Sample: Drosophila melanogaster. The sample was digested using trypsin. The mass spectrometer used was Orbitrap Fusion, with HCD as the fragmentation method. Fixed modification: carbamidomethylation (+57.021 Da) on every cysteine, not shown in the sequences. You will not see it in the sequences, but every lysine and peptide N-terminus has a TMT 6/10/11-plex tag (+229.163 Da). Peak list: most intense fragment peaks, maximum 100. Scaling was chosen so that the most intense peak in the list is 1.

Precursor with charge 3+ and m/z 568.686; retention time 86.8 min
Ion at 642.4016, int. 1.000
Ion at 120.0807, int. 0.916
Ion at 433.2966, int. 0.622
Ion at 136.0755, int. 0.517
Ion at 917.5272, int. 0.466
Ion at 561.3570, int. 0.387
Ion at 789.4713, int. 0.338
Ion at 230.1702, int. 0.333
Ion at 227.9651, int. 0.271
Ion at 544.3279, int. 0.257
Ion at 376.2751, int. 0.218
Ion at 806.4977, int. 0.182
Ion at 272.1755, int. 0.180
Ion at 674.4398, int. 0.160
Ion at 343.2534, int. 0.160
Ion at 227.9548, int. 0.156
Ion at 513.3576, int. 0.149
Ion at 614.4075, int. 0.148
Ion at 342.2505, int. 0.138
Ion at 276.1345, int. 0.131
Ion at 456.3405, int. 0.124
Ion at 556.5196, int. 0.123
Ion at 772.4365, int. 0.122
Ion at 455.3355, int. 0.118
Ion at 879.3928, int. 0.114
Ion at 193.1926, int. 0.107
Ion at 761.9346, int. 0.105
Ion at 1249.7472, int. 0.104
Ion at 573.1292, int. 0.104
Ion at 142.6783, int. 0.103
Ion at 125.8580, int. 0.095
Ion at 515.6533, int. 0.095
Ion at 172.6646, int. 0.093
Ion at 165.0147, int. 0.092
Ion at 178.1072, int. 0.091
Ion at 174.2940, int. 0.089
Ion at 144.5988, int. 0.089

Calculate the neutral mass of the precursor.
That works out to 1703.036 Da: (m/z − 1.00728) × 3.

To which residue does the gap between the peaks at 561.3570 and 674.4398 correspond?
The match is leucine or isoleucine (L/I): gap 113.0828, residue mass 113.0841.

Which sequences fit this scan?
{"LIGEFQLLQGK": 0.99}

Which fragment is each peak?
mz,ion
376.2751,y1
433.2966,y2
561.3570,y3
674.4398,y4
343.2534,b1
456.3405,b2
513.3576,b3
642.4016,b4
789.4713,b5
917.5272,b6
544.3279,y3-NH3
614.4075,a4
276.1345,internal FQ
120.0807,imm. F
230.1702,tag ion